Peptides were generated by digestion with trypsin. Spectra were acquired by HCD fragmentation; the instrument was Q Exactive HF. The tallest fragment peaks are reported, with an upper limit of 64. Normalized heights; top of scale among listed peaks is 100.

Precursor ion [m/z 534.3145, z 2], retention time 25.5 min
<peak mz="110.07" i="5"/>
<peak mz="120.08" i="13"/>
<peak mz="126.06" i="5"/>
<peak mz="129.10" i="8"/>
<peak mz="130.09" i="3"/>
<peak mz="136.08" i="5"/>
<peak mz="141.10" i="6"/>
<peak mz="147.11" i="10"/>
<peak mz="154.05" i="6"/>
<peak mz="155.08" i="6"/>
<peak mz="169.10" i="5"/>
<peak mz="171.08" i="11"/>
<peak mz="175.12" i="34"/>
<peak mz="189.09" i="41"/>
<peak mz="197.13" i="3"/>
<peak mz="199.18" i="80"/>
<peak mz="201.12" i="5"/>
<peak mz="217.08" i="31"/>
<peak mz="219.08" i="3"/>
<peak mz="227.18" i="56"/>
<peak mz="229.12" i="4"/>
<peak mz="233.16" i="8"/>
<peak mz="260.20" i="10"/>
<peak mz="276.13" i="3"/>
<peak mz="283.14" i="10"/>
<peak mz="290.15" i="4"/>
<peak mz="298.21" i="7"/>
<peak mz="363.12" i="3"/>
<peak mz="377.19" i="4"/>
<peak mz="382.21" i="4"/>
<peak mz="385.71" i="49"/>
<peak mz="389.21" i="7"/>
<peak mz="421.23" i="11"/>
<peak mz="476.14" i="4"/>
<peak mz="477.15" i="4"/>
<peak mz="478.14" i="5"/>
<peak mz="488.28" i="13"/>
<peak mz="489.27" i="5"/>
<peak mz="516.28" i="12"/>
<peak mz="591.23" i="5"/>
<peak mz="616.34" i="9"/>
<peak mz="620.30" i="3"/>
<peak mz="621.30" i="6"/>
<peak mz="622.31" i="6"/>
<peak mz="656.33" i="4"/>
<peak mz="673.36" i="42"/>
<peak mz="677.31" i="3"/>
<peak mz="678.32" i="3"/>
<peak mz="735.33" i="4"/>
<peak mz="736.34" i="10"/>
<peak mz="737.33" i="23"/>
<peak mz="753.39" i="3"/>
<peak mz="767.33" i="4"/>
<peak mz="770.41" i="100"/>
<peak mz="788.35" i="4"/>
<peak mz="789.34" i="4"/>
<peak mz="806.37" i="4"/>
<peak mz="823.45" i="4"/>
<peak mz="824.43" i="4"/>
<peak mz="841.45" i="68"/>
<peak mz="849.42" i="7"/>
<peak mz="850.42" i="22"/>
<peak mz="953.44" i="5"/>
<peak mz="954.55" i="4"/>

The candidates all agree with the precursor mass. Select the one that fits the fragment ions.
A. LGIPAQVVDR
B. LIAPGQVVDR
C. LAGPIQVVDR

B
Counting the matched b and y ions gives 6 for A, 12 for B and 6 for C.

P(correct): 99%
Fragment ions:
m/z 141.10: internal-AP-CO
m/z 155.08: internal-PG
m/z 169.10: internal-AP
m/z 175.12: y1
m/z 199.18: a2
m/z 227.18: b2
m/z 283.14: internal-PGQ
m/z 290.15: y2
m/z 298.21: b3
m/z 377.19: y7-NH3++
m/z 382.21: internal-PGQV
m/z 385.71: y7++
m/z 389.21: y3
m/z 421.23: y8++
m/z 488.28: y4
m/z 616.34: y5
m/z 656.33: y6-NH3
m/z 673.36: y6
m/z 753.39: y7-NH3
m/z 770.41: y7
m/z 823.45: y8-H2O
m/z 824.43: y8-NH3
m/z 841.45: y8